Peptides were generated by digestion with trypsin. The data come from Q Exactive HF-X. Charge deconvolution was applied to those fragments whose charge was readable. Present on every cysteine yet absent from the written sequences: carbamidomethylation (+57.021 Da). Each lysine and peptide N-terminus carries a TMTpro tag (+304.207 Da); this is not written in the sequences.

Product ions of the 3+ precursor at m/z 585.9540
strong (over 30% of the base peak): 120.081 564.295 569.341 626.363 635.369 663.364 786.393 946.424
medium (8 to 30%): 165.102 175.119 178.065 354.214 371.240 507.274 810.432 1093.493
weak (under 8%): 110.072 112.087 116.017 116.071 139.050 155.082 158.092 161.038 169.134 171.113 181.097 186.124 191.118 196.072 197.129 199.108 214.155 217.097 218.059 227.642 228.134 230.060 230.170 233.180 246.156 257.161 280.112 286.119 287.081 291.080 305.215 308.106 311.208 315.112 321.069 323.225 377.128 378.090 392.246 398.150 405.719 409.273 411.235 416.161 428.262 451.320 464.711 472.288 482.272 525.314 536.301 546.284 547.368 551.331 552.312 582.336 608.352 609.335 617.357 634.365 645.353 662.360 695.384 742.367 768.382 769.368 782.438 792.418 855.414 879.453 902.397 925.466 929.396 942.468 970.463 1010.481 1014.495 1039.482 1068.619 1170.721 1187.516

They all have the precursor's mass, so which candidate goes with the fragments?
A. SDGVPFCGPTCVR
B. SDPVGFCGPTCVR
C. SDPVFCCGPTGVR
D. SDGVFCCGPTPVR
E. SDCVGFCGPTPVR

Choice D, SDGVFCCGPTPVR. Series b and y, matched ions: 6 for A, 3 for B, 4 for C, 16 for D and 11 for E.

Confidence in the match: very high
Peak assignments: 120.081 -> immonium F; 663.364 -> b4; 564.295 -> b3; 626.363 -> y6; 786.393 -> y7; 635.369 -> a4; 946.424 -> y8; 569.341 -> y5; 371.240 -> y3; 810.432 -> b5; 175.119 -> y1; 507.274 -> b2; 354.214 -> y3-NH3; 1093.493 -> y9; 782.438 -> a5; 171.113 -> PT-CO internal; 308.106 -> FC internal; 169.134 -> PV-CO internal; 472.288 -> y4; 197.129 -> PV internal; 609.335 -> y6-NH3; 769.368 -> y7-NH3; 392.246 -> b1; 970.463 -> b6; 551.331 -> y5-H2O; 321.069 -> CC internal; 645.353 -> b4-H2O; 199.108 -> PT internal; 929.396 -> y8-NH3; 155.082 -> GP internal; 768.382 -> y7-H2O; 378.090 -> CCG internal; 305.215 -> intact tag; 942.468 -> a6; 280.112 -> FC-CO internal; 218.059 -> CG internal; 158.092 -> y1-NH3; 536.301 -> a3; 227.642 -> y4-H2O²⁺; 608.352 -> y6-H2O; 257.161 -> y2-NH3; 552.312 -> y5-NH3; 181.097 -> PT-H2O internal; 186.124 -> y3²⁺; 464.711 -> y8-H2O²⁺; 1187.516 -> b8; 416.161 -> CGPT internal; 546.284 -> b3-H2O; 315.112 -> CGP internal; 228.134 -> y4-NH3²⁺; 112.087 -> immonium R-NH3; 792.418 -> b5-H2O